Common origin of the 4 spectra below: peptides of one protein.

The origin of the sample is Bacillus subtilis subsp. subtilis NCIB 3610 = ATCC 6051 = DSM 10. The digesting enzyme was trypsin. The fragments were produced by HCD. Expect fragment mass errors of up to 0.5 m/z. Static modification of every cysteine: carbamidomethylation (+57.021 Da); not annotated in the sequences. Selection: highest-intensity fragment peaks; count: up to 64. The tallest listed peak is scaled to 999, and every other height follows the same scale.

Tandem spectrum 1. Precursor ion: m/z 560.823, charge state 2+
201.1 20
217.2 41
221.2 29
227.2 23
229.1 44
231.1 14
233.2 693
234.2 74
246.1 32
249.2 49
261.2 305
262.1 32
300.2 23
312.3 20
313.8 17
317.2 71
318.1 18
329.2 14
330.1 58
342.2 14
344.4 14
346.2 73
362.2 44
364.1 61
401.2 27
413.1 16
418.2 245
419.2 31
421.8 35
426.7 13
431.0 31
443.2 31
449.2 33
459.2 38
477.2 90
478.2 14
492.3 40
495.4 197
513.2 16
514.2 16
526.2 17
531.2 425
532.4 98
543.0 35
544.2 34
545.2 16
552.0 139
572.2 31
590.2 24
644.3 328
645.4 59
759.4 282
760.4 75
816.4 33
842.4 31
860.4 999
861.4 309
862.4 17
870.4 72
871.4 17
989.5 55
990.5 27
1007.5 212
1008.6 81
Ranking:
- IFTDILTAAR 99%
Assigned peaks: 229.1 (y2-NH3) | 233.2 (a2) | 246.1 (y2) | 261.2 (b2) | 300.2 (y3-NH3) | 317.2 (y3) | 362.2 (b3) | 401.2 (y4-NH3) | 418.2 (y4) | 419.2 (y4 iso1) | 449.2 (a4) | 459.2 (b4-H2O) | 477.2 (b4) | 478.2 (b4 iso1) | 495.4 (y9-H2O²⁺) | 531.2 (y5) | 532.4 (y5 iso1) | 552.0 (precursor-H2O²⁺) | 572.2 (b5-H2O) | 590.2 (b5) | 644.3 (y6) | 645.4 (y6 iso1) | 759.4 (y7) | 760.4 (y7 iso1) | 842.4 (y8-H2O) | 860.4 (y8) | 861.4 (y8 iso1) | 989.5 (y9-H2O) | 1007.5 (y9) | 1008.6 (y9 iso1)

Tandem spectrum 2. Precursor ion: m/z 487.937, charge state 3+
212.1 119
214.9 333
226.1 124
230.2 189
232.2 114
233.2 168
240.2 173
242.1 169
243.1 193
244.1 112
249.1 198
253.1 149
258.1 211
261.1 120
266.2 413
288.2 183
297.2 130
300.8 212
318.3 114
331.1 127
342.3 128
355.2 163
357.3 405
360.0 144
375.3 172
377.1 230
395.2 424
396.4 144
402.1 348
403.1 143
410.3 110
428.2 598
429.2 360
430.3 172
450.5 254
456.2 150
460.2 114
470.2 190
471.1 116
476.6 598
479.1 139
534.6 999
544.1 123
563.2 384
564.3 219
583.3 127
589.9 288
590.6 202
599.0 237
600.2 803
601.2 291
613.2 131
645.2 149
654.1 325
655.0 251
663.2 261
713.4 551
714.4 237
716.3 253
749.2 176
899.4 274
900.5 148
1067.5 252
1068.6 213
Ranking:
- HQEPAWLK(+70.04)NLR 90%
Assigned peaks: 266.2 (b2) | 288.2 (y2) | 300.8 (y4²⁺ or y6³⁺) | 357.3 (y5²⁺) | 375.3 (b6²⁺) | 377.1 (b3-H2O) | 395.2 (b3) | 396.4 (b3 iso1) | 402.1 (y3) | 450.5 (y6²⁺) | 534.6 (y8²⁺) | 563.2 (b5) | 583.3 (y4-NH3) | 599.0 (y9²⁺) | 600.2 (y4) | 601.2 (y4 iso1) | 713.4 (y5) | 714.4 (y5 iso1) | 749.2 (b6) | 899.4 (y6) | 900.5 (y6 iso1) | 1067.5 (y8) | 1068.6 (y8 iso1)

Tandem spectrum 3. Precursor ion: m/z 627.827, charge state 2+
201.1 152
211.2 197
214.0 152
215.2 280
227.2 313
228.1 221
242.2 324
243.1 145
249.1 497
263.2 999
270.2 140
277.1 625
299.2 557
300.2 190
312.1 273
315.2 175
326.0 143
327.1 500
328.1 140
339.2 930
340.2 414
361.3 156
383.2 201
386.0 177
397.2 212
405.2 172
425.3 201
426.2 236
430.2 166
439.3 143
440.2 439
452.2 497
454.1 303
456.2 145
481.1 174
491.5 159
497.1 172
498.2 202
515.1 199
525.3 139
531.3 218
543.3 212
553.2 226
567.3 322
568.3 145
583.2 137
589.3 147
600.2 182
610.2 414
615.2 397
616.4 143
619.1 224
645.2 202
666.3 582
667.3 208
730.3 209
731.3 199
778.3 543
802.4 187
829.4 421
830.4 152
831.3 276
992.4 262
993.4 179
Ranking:
- VDPIQLYYLM 99%
Assigned peaks: 215.2 (b2) | 263.2 (y2) | 312.1 (b3) | 397.2 (a4) | 425.3 (b4) | 426.2 (y3) | 525.3 (a5) | 553.2 (b5) | 589.3 (y4) | 619.1 (precursor-H2O²⁺) | 666.3 (b6) | 667.3 (b6 iso1) | 829.4 (b7) | 830.4 (y6) | 992.4 (b8) | 993.4 (b8 iso1)

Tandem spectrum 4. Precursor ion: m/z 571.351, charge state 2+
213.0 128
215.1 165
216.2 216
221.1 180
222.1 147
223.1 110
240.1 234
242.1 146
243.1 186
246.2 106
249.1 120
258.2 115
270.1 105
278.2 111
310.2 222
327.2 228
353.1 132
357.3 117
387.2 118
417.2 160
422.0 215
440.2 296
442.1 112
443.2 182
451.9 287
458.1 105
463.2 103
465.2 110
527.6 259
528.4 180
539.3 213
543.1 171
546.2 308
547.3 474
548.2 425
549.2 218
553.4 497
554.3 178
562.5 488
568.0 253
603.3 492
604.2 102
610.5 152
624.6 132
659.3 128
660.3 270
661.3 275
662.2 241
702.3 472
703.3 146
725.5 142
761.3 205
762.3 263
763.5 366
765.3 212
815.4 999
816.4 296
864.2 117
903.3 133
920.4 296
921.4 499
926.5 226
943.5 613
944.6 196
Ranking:
- K(+70.04)QLVSVIER 90%
Assigned peaks: 310.2 (b2-NH3) | 327.2 (b2) | 417.2 (y3) | 440.2 (b3) | 539.3 (b4) | 562.5 (precursor-H2O²⁺) | 603.3 (y5) | 604.2 (y5 iso1) | 702.3 (y6) | 703.3 (y6 iso1) | 725.5 (b6) | 815.4 (y7) | 816.4 (y7 iso1) | 926.5 (y8-NH3) | 943.5 (y8) | 944.6 (y8 iso1)

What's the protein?
Iron-sulfur cluster assembly protein SufD (sufD, O32165).

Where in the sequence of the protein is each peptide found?
HQEPAWLKNLR (21-31), IFTDILTAAR (115-124), VDPIQLYYLM (385-394), KQLVSVIER (426-434).

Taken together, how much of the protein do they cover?
40 out of 437 residues (9%).